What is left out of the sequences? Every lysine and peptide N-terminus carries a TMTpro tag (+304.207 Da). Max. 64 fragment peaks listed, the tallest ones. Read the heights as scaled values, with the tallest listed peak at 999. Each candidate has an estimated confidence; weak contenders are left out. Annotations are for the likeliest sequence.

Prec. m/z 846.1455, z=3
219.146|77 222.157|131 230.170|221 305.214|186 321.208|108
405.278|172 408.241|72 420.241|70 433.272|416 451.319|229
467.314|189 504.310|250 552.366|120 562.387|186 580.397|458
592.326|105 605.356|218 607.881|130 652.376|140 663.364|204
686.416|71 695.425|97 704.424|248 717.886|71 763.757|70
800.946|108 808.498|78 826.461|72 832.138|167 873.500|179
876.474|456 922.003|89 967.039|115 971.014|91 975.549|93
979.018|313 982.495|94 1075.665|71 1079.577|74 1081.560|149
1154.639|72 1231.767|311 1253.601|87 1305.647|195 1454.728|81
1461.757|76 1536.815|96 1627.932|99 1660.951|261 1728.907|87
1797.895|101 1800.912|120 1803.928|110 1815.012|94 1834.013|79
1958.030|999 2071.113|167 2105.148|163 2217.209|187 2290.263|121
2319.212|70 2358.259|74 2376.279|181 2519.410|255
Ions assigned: no ion series assigned
Putative peptide: unassigned

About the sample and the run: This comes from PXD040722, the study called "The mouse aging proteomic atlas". The biological material was derived from Mus musculus. Proteomic atlas of aging across eight mouse tissues (aorta, brain, heart, kidney, liver, lung, gastrocnemius muscle, abdominal skin) from male mice aged 6, 15, 24 and 30 months, with 4 biological replicates per age. Whole-tissue lysates and, for five tissues, a low-soluble protein-enriched fraction were analysed with TMT16plex labelling, so each multiplexed run combines all ages. Recorded for this sample: strain: C57BL/6J; genotype: wild type; mixed in run: ages 6, 15, 24 and 30 months. The peptides come from proteins digested with trypsin. The instrument was Orbitrap Fusion Lumos.